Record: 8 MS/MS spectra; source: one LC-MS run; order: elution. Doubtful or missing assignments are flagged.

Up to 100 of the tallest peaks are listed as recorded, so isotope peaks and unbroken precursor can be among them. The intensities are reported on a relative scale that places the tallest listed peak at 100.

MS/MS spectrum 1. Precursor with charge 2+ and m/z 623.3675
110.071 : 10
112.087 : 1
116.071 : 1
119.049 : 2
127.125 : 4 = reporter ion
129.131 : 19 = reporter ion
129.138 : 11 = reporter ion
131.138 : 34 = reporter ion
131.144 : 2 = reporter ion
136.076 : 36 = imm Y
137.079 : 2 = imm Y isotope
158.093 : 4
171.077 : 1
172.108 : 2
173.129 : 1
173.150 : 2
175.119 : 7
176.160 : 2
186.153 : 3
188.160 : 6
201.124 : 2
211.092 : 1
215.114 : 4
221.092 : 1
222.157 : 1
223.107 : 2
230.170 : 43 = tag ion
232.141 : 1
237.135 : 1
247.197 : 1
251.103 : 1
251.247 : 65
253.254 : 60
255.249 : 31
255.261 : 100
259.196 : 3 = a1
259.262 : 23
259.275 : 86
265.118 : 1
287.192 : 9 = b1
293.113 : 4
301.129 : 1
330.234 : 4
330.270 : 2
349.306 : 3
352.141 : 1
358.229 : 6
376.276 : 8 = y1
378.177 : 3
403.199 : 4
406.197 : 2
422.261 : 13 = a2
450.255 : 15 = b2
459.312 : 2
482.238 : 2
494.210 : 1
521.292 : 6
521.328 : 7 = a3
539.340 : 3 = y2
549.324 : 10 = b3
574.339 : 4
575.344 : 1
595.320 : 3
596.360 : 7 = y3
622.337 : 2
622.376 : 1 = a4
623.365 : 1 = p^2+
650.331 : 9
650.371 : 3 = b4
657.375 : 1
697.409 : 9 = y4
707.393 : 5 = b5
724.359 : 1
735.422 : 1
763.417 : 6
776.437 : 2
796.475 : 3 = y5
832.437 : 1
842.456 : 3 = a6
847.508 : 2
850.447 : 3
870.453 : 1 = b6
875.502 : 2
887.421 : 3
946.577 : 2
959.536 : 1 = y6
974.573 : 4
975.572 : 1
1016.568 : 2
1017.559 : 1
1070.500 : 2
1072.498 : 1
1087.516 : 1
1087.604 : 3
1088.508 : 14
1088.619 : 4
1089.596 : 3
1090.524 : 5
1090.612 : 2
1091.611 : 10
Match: (+229.16)-GYVTGYK(+229.16)
Conf.: 75%
Alternatives: other (confidence 25%)

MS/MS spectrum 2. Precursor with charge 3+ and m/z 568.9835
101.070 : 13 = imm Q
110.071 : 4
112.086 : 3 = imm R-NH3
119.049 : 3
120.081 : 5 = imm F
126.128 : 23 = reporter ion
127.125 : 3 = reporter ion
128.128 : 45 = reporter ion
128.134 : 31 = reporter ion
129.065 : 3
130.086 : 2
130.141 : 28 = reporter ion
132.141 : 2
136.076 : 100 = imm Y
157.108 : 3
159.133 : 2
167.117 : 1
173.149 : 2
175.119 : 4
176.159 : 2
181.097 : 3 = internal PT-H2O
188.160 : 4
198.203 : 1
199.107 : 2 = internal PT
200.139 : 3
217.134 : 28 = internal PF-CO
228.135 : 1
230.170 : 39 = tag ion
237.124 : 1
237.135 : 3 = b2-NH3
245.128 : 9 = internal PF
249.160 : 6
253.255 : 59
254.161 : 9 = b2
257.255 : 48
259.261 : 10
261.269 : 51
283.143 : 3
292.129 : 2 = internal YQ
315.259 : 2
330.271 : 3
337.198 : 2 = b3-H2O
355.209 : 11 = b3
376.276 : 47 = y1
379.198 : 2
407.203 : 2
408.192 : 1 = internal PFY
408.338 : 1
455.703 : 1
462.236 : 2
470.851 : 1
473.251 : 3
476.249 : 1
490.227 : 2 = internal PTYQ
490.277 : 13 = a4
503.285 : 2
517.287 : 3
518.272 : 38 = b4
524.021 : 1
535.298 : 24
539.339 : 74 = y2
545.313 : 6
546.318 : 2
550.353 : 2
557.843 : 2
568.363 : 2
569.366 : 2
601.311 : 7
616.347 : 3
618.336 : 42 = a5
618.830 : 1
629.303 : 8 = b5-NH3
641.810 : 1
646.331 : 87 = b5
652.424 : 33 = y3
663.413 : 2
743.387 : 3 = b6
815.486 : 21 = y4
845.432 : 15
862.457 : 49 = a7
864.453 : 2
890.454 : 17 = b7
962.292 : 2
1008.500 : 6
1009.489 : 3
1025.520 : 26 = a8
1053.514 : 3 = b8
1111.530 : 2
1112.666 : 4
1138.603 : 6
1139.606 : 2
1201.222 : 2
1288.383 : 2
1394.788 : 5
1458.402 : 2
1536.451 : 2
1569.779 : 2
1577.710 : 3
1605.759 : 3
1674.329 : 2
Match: RPTYQPFYLYK(+229.16)
Conf.: 99%
Calculated mass: 1703.9238 Da; Precursor mass error: +2.8 ppm; Matched intensity: 70%

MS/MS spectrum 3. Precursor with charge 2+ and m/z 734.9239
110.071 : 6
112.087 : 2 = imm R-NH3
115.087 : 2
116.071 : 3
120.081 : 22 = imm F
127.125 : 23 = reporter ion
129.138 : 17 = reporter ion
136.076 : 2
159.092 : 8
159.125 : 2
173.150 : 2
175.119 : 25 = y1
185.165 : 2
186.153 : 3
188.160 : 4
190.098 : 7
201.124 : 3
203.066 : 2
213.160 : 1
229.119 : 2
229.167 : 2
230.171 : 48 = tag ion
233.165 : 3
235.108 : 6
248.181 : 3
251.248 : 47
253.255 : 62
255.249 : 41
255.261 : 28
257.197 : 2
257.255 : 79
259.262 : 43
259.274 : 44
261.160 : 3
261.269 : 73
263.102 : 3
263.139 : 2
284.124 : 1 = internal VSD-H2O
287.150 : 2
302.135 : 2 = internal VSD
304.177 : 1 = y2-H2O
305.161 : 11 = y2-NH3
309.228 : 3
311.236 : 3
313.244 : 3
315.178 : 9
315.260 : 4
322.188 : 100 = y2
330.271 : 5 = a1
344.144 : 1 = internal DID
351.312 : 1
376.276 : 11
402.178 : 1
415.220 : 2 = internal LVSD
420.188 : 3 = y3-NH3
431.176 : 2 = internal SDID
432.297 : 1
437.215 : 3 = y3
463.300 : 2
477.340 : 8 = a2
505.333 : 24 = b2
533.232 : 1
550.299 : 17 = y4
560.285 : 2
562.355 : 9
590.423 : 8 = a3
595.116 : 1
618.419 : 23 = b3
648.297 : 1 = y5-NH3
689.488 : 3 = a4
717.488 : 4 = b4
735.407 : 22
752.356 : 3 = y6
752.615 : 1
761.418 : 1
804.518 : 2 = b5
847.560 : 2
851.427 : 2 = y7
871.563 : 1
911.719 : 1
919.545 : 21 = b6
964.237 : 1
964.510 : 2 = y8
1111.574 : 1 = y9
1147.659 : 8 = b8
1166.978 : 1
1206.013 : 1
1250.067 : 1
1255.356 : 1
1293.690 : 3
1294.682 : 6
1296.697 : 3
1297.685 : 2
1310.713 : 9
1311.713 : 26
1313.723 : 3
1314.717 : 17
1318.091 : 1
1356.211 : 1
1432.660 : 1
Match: K(+229.16)FLVSDIDFR
Conf.: 98%
Calculated mass: 1467.8289 Da; Precursor mass error: +3.0 ppm; Matched intensity: 38%; Taxon: Mytilus galloprovincialis

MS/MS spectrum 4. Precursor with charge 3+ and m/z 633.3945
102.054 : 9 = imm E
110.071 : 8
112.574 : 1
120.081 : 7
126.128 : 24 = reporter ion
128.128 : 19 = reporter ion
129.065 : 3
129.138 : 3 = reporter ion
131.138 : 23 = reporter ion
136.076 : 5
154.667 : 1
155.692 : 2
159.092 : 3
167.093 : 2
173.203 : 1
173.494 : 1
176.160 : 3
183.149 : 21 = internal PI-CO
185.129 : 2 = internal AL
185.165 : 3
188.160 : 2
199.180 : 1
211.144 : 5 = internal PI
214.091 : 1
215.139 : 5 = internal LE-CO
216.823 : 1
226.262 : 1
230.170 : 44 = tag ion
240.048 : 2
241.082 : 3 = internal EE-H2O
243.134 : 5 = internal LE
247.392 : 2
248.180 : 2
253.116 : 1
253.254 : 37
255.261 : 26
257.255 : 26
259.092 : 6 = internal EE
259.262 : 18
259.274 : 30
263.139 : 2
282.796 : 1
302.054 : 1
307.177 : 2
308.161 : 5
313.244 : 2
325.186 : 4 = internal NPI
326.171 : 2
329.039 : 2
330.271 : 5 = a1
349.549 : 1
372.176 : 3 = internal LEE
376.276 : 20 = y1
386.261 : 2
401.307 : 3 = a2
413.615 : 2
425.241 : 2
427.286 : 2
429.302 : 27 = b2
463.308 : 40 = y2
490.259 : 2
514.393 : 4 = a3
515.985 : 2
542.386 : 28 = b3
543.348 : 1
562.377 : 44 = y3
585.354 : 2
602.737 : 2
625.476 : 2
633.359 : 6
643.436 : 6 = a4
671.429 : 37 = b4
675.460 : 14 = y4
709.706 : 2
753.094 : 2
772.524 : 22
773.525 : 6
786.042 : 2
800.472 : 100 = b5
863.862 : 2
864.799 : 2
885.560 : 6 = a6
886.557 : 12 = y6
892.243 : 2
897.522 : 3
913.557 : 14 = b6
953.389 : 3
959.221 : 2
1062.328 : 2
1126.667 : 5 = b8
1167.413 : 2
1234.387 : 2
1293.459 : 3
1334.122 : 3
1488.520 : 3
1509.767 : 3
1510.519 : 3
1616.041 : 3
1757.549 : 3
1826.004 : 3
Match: K(+229.16)ALEEIVNPIVSK(+229.16)
Conf.: 99%
Calculated mass: 1897.1654 Da; Precursor mass error: -2.0 ppm; Matched intensity: 63%; Taxon: Mytilus galloprovincialis

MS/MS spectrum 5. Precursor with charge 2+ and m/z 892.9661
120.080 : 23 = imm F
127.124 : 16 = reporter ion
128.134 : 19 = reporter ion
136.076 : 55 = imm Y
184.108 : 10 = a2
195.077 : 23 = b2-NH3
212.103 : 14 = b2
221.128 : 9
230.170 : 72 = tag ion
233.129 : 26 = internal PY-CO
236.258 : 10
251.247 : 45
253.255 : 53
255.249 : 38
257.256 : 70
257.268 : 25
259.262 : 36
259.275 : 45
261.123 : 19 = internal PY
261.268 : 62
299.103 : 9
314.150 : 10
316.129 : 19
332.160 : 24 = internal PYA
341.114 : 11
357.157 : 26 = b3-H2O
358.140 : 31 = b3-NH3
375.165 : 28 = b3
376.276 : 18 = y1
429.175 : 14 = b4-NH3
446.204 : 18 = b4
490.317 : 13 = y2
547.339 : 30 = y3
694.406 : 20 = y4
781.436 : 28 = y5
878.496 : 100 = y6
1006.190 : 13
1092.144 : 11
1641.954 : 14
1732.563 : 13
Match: NPYANTFVPSFGNK(+229.16)
Conf.: 99%
Calculated mass: 1783.9096 Da; Precursor mass error: +4.5 ppm; Matched intensity: 56%; Taxon: Mytilus galloprovincialis

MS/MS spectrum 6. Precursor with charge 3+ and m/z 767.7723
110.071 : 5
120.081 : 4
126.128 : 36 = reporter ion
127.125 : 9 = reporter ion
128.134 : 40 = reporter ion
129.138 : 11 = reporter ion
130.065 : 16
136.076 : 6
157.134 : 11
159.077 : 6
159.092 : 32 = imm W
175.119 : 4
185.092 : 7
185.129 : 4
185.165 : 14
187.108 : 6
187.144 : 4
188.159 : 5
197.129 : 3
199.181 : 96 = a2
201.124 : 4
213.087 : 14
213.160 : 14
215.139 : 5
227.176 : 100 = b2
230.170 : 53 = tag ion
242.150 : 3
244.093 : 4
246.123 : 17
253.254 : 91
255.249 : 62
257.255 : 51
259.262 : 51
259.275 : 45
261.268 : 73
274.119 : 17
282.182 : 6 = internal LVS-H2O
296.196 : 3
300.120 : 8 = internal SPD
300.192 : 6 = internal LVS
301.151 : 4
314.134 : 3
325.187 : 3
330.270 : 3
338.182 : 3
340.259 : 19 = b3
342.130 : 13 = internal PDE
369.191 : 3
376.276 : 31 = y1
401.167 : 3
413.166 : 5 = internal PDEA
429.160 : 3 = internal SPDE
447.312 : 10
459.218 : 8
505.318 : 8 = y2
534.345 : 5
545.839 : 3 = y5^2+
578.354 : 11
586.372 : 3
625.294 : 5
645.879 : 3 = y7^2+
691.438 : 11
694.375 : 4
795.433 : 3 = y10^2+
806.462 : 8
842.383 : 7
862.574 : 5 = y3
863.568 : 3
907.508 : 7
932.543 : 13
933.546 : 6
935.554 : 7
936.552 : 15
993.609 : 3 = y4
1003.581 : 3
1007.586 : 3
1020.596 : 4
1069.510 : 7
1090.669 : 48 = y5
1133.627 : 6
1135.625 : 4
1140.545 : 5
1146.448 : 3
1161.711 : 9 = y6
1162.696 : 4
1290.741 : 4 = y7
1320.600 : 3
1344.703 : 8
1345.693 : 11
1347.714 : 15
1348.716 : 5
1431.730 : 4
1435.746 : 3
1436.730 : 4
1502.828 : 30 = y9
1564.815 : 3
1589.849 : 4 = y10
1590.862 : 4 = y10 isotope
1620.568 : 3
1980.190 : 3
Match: IILVSWSPDEAPMK(+229.16)EK(+229.16)
Conf.: 99%
Calculated mass: 2300.2856 Da; Precursor mass error: +4.1 ppm; Matched intensity: 43%

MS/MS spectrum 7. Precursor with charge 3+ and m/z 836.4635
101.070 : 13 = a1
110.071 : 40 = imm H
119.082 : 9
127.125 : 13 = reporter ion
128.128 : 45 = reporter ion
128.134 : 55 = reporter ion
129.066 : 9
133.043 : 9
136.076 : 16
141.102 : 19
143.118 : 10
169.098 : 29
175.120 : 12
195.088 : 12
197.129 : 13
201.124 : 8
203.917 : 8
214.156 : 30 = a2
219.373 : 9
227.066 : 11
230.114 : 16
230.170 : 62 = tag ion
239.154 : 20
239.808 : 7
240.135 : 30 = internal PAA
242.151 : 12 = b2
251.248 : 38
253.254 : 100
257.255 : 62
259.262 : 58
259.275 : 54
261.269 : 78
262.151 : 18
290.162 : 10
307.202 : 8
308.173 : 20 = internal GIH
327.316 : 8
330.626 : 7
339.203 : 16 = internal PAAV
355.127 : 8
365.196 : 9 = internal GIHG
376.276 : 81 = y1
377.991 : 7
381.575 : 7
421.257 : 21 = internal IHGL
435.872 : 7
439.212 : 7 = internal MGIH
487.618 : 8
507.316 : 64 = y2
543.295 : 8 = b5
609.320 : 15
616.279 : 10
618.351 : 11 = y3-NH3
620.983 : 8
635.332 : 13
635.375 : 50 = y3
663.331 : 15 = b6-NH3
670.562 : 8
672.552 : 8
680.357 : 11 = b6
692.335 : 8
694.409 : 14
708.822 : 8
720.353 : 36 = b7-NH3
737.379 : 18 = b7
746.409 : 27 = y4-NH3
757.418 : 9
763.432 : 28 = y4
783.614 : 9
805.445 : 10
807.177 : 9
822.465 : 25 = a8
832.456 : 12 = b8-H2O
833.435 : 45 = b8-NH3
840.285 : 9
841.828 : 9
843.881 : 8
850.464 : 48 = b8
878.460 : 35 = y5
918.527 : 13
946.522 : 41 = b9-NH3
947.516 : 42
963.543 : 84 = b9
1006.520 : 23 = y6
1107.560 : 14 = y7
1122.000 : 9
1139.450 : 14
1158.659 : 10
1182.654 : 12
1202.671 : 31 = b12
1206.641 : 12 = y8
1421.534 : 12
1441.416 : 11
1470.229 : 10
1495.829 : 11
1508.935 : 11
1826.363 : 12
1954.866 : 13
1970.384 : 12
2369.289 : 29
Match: QLMGIHGLLPAAVVTQDQQMK(+229.16)
Conf.: 99%
Calculated mass: 2506.3603 Da; Precursor mass error: +3.3 ppm; Matched intensity: 51%; Taxon: Mytilus galloprovincialis

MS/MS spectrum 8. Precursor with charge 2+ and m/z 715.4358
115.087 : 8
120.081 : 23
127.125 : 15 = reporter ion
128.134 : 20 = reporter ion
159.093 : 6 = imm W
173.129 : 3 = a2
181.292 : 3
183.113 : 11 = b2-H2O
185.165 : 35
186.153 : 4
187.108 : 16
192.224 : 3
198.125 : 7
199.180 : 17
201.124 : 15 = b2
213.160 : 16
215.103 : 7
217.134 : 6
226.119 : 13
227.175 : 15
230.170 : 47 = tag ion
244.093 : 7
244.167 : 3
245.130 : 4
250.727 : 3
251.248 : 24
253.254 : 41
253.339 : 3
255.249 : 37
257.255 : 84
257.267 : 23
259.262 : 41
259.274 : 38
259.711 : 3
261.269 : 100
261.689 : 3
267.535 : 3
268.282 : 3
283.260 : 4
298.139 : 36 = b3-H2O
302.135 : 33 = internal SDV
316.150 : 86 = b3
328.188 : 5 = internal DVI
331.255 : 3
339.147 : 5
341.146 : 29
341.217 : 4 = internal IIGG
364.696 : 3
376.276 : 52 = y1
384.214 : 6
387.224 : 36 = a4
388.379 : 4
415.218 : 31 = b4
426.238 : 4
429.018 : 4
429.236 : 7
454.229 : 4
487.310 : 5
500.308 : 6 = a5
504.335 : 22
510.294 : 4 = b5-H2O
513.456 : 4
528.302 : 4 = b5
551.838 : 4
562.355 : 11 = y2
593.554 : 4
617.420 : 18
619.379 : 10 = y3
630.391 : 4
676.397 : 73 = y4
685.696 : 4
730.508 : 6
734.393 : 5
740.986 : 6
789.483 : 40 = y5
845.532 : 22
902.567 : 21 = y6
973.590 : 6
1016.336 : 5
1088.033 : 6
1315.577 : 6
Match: LSDVIIIGGWK(+229.16)
Conf.: 99%
Calculated mass: 1428.8543 Da; Precursor mass error: +1.9 ppm; Matched intensity: 42%; Taxon: Mytilus galloprovincialis

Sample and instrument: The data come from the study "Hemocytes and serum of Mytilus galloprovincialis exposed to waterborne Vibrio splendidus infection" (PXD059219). Sample source (organism): Mytilus galloprovincialis. Mediterranean mussels were challenged with waterborne Vibrio splendidus for 24 hours and hemolymph proteomes were compared with unchallenged controls. Hemocytes and serum were analysed separately, each as a TMT 10-plex of 5 control and 5 infected pools, fractionated into 8 high-pH fractions. Conditions of this sample: run type: fraction series; material: hemocytes; tmt mix: 5 control and 5 Vibrio splendidus infected pools; fraction: high pH fraction 6. The proteins were cleaved with trypsin. The data come from LTQ Orbitrap Elite.